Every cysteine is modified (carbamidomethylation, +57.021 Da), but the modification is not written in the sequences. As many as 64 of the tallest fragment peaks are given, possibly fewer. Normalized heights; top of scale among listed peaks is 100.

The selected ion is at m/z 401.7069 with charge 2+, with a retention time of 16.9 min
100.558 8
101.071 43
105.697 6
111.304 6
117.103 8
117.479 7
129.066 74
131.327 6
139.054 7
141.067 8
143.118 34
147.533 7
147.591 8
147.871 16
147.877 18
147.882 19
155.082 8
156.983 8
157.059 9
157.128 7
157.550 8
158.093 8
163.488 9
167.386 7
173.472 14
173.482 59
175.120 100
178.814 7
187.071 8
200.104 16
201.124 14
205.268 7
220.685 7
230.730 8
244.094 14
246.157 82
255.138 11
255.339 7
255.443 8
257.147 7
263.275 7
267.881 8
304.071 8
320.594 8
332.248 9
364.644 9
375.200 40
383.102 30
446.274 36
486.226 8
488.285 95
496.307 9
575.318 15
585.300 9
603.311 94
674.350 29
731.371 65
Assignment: AGADLEAR
How sure: very high, 99%
Mods: none
Elemental formula: C32H55N11O13
Calculated mass: 801.3981 Da
Precursor mass error: +1.5 ppm
Backbone bonds with an ion: 7 of 7
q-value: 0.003
Source protein: N5-carboxyaminoimidazole ribonucleotide mutase (purE, Q72ET1)
Protein's organism: Nitratidesulfovibrio vulgaris
Precursor neutral mass: 801.399 Da
Annotated peaks:
100.558 8 unassigned
101.071 43 a_2
105.697 6 unassigned
111.304 6 unassigned
117.103 8 unassigned
117.479 7 unassigned
129.066 74 b_2
131.327 6 unassigned
139.054 7 unassigned
141.067 8 unassigned
143.118 34 unassigned
147.533 7 unassigned
147.591 8 unassigned
147.871 16 unassigned
147.877 18 unassigned
147.882 19 unassigned
155.082 8 unassigned
156.983 8 unassigned
157.059 9 unassigned
157.128 7 unassigned
157.550 8 unassigned
158.093 8 y_1-NH3
163.488 9 unassigned
167.386 7 unassigned
173.472 14 unassigned
173.482 59 unassigned
175.120 100 y_1
178.814 7 unassigned
187.071 8 int AD
200.104 16 b_3
201.124 14 unassigned
205.268 7 unassigned
220.685 7 unassigned
230.730 8 unassigned
244.094 14 int GAD
246.157 82 y_2
255.138 11 unassigned
255.339 7 unassigned
255.443 8 unassigned
257.147 7 unassigned
263.275 7 unassigned
267.881 8 unassigned
304.071 8 unassigned
320.594 8 unassigned
332.248 9 unassigned
364.644 9 unassigned
375.200 40 y_3
383.102 30 unassigned
446.274 36 unassigned
486.226 8 unassigned
488.285 95 y_4
496.307 9 unassigned
575.318 15 unassigned
585.300 9 y_5-H2O
603.311 94 y_5
674.350 29 y_6
731.371 65 y_7

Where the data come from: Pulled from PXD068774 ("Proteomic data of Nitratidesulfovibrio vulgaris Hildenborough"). The sample was prepared from Nitratidesulfovibrio vulgaris str. Hildenborough. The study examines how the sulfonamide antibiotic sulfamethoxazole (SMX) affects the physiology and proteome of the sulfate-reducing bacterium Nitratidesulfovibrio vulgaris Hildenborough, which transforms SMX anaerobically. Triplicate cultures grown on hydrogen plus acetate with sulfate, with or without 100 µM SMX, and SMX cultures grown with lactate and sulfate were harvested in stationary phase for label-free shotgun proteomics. Proteins were subjected to digestion with trypsin. MS instrument: Orbitrap Fusion | fragmentation: HCD.